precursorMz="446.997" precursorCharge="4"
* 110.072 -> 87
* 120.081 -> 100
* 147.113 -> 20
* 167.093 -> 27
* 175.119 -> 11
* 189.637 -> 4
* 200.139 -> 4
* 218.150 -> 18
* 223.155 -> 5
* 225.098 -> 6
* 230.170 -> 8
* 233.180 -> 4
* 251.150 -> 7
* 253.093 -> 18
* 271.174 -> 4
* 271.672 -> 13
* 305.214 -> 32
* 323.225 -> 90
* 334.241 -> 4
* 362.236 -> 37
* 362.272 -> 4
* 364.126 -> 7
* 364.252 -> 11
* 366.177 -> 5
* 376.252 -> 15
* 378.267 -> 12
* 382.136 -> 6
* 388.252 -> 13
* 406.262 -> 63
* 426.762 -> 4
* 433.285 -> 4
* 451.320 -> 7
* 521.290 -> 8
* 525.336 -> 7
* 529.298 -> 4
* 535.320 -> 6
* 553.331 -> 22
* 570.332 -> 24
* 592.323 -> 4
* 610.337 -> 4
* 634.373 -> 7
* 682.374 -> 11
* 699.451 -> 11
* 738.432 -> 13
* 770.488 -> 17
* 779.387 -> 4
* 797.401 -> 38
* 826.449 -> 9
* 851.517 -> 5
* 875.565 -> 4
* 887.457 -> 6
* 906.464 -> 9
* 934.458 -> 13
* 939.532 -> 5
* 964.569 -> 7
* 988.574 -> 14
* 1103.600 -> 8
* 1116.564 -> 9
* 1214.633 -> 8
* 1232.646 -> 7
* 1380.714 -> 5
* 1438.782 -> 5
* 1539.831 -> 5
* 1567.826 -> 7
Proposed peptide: (tmtpro)-TFEDHLSEAK(tmtpro)
Match confidence: confident
PTMs: a TMTpro tag on the N-terminus and a TMTpro tag on K10 | Elemental formula: C67[13C]14H127N15[15N]4O25 | Bond coverage: 7 of 9 | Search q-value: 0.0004 | Protein: Myosin heavy chain, cardiac muscle isoform isoform X3 (LOC103050634, A0A9F2QWV4) | Location: 1341-1350 | Organism: Python bivittatus | Order not fixed by the main ion series: S7-A9
Peak assignments: immonium F at 120.081, immonium H at 110.072, b1 at 406.262, b4 at 797.401, intact tag at 305.214, b2 at 553.331, DH internal at 253.093, y6 at 988.574, y4 at 738.432, b5 at 934.458, a1 at 378.267, b3 at 682.374, a5 at 906.464, b7-H2O at 1116.564, y8-H2O at 1214.633, y7 at 1103.600, y8 at 1232.646, y3-NH3 at 634.373, a2 at 525.336, EDH-H2O internal at 364.126, HL internal at 251.150, y1 at 451.320, EDH internal at 382.136, DH-CO internal at 225.098, b2-H2O at 535.320, HL-CO internal at 223.155, y5 at 851.517, DHL internal at 366.177, b4-H2O at 779.387

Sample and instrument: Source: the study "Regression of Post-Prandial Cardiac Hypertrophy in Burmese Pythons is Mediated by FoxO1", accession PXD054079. The origin of the sample is Python bivittatus. Recorded for this sample: material: heart ventricle tissue; mixed: pooled feeding timepoints (TMT multiplex). For digestion, trypsin was used. Mass spectrometer: Q Exactive HF-X. The peak lists were processed by MaxQuant, which moves fragments of known charge to their 1+ m/z.